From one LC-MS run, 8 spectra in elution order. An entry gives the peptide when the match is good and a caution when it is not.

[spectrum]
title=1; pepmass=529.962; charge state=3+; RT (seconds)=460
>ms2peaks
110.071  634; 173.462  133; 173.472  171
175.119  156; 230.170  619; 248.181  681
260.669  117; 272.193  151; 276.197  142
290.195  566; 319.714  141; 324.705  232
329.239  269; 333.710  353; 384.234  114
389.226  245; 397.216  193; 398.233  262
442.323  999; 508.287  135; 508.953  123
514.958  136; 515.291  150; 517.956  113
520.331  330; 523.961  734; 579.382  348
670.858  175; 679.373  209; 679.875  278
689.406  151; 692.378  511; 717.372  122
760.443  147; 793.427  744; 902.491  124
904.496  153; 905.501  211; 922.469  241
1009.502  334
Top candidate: no reliable match
Neutral mass: 1586.864 Da

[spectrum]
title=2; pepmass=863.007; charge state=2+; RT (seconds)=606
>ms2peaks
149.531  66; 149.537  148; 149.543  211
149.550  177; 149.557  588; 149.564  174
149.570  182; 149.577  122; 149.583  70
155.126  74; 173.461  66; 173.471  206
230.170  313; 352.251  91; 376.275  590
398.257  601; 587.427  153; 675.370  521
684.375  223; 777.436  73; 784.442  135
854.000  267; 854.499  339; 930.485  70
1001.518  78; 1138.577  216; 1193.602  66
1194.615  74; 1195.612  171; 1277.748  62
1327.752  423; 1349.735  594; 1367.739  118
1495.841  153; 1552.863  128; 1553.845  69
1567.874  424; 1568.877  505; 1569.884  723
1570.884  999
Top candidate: [TMT6plex]-K[TMT6plex]HAGFVNDK[TMT6plex] and a sodium ion in place of a proton (+21.982 Da), position not fixed by the fragments
Match confidence: good
Neutral mass: 1723.999 Da
Annotated peaks: whole tag at 230.17, y(1) at 376.28, b(1) at 587.43, b(8)^2 at 675.37, prec-H2O^2 at 854.00, prec-NH3^2 at 854.50, y(6) at 930.49, y(7) at 1001.52, y(8) at 1138.58, b(8) at 1349.74

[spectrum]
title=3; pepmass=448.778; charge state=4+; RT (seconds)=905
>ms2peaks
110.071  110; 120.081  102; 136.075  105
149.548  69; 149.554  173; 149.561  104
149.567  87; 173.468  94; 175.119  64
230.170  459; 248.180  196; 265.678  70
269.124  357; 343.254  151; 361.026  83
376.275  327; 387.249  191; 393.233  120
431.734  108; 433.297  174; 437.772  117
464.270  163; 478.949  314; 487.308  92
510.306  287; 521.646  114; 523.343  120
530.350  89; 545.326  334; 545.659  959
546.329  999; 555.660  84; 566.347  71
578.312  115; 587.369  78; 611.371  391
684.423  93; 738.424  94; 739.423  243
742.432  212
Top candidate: no confident match
Neutral mass: 1791.083 Da

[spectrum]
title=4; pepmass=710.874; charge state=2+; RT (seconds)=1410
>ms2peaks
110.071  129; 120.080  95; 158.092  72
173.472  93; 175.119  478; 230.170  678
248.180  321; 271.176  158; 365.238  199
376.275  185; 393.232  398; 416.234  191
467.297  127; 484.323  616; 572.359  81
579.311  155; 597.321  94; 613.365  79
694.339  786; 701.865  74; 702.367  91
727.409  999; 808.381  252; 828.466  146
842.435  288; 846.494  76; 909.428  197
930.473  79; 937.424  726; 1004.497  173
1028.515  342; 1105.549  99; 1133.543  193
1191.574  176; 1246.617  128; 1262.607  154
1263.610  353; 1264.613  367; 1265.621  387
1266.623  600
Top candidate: [TMT6plex]-YWN[Deamidated]NEPVLR
Match confidence: firm
Cleavages seen: 7 of 8
Neutral mass: 1419.733 Da
Annotated peaks: y(1)-NH3 at 158.09, y(1) at 175.12, whole tag at 230.17, y(2)-NH3 at 271.18, a(1) at 365.24, b(1) at 393.23, y(4)-NH3 at 467.30, y(4) at 484.32, b(2) at 579.31, y(5) at 613.37, b(3) at 694.34, prec-H2O^2 at 701.87, prec-H2O^2 iso1 at 702.37, y(6) at 727.41, b(4) at 808.38, y(7) at 842.44, a(5) at 909.43, b(5) at 937.42, y(8) at 1028.52, a(7) at 1105.55, b(7) at 1133.54, b(8) at 1246.62

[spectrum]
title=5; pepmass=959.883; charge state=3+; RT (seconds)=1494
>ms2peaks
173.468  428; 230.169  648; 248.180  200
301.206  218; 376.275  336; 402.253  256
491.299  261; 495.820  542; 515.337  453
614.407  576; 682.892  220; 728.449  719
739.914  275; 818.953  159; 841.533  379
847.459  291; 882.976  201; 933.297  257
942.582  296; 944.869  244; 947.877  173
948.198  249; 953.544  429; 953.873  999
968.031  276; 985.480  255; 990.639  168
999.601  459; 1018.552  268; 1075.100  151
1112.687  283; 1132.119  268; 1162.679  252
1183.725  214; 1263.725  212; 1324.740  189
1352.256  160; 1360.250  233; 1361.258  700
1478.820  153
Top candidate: [TMT6plex]-ATLVNLTGLAGSANTTGDEQK[TMT6plex]K[TMT6plex] isolated at M+1
Match confidence: firm
Cleavages seen: 17 of 21
Neutral mass: 2876.627 Da (M+1 peak)
Annotated peaks: whole tag at 230.17, b(1) at 301.21, y(1) at 376.28, b(2) at 402.25, y(4)^2 at 495.82, b(3) at 515.34, b(4) at 614.41, y(8)^2 at 682.89, b(5) at 728.45, y(9)^2 at 739.91, y(11)^2 at 818.95, b(6) at 841.53, y(12)^2 at 847.46, y(13)^2 at 882.98, b(7) at 942.58, prec-H2O^3 at 953.54, prec-NH3^3 at 953.87, y(15)^2 at 968.03, y(4) at 990.64, b(8) at 999.60, y(16)^2 at 1018.55, y(17)^2 at 1075.10, b(9) at 1112.69, y(18)^2 at 1132.12, y(6) at 1162.68, b(10) at 1183.73, y(7) at 1263.73, y(9) at 1478.82

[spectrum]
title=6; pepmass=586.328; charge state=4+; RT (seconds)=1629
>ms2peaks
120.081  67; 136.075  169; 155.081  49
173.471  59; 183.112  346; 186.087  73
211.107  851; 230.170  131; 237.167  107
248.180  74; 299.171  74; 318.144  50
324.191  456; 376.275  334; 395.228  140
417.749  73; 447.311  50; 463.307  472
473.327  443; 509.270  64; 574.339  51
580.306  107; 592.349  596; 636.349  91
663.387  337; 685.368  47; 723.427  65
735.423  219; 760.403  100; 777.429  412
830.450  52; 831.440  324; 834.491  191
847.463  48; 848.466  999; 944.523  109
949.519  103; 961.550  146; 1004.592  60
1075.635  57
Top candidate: [TMT6plex]-FSATVVVAAPGYPESYPK[TMT6plex] isolated at M+1
Match confidence: firm
Cleavages seen: 9 of 17
Neutral mass: 2341.283 Da (M+1 peak)
Annotated peaks: immonium F at 120.08, immonium Y at 136.08, whole tag at 230.17, y(2)^2 at 237.17, PGY internal at 318.14, y(1) at 376.28, y(2) at 473.33, b(4) at 636.35, y(4) at 723.43, b(5) at 735.42, b(6) at 834.49, y(6) at 949.52, b(8) at 1004.59, b(9) at 1075.64

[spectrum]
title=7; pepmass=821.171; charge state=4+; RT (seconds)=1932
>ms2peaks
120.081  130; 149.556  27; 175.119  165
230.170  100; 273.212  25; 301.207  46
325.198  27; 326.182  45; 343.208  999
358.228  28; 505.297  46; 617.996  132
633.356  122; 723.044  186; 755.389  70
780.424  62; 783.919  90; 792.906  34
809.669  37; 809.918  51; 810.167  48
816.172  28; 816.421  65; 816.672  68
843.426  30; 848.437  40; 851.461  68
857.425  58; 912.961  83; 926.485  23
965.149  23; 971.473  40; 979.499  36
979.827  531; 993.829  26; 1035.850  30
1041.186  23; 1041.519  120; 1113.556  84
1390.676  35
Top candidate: [TMT6plex]-AGFQFAFDTVDREPMFATFGK[TMT6plex]DPAR isolated at M+2
Match confidence: firm
Cleavages seen: 13 of 24
Neutral mass: 3280.655 Da (M+2 peak)
Annotated peaks: immonium F at 120.08, y(1) at 175.12, whole tag at 230.17, a(1) at 273.21, b(1) at 301.21, y(3)-H2O at 325.20, y(3)-NH3 at 326.18, y(3) at 343.21, b(2) at 358.23, b(3) at 505.30, y(14)^3 at 618.00, b(4) at 633.36, y(17)^3 at 723.04, b(5) at 780.42, y(12)^2 at 783.92, b(12)^2 at 792.91, prec-H2O^4 at 816.17, prec-NH3^4 at 816.42, prec-NH3^4 iso1 at 816.67, y(13)^2 at 848.44, b(6) at 851.46, b(13)^2 at 857.43, y(14)^2 at 926.49, b(15)^2 at 971.47, b(22)^3 at 979.83, y(24)^3 at 993.83, b(24)^3 at 1035.85, b(8) at 1113.56

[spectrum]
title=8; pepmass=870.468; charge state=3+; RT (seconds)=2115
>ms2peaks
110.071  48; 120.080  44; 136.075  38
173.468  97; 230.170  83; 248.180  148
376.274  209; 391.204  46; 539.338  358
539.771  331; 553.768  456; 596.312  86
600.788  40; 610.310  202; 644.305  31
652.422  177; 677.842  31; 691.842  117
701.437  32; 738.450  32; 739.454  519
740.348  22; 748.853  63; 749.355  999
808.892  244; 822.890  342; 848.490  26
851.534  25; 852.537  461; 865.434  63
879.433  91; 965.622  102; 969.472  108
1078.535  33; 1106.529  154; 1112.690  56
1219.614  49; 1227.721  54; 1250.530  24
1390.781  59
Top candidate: [TMT6plex]-Q[Ammonia-loss]VSPESEHIYDFILSLYK[TMT6plex]
Match confidence: fair
Neutral mass: 2608.382 Da
Annotated peaks: immonium H at 110.07, immonium F at 120.08, immonium Y at 136.08, whole tag at 230.17, y(1) at 376.27, y(2) at 539.34, b(8)^2 at 553.77, b(9)^2 at 610.31, y(3) at 652.42, b(10)^2 at 691.84, y(4) at 739.45, b(11)-H2O^2 at 740.35, b(11)^2 at 749.36, b(12)^2 at 822.89, y(5) at 852.54, b(13)^2 at 879.43, y(6) at 965.62, b(7) at 969.47, a(8) at 1078.54, b(8) at 1106.53, y(7) at 1112.69, b(9) at 1219.61, y(8) at 1227.72, y(9) at 1390.78

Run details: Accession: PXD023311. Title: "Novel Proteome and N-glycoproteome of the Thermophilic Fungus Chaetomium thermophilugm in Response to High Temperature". The biological source of the sample is Thermochaetoides thermophila. Mycelium ground in liquid nitrogen, phenol extraction, trypsin digestion, TMT-10plex labelling, high-pH reversed-phase fractionation; HILIC glycopeptide enrichment with PNGase F deglycosylation; nanoLC-MS/MS data-dependent acquisition on Orbitrap. Conditions of this sample: strain: CGMCC 3.17990; material: mycelium; medium: CCM medium; time: 3 days growth; temperature: 30, 50 and 55 °C mixed in one TMT set; fraction: 15. Peptides were generated by digestion with trypsin. Instrument = Q Exactive Plus; fragmentation = HCD.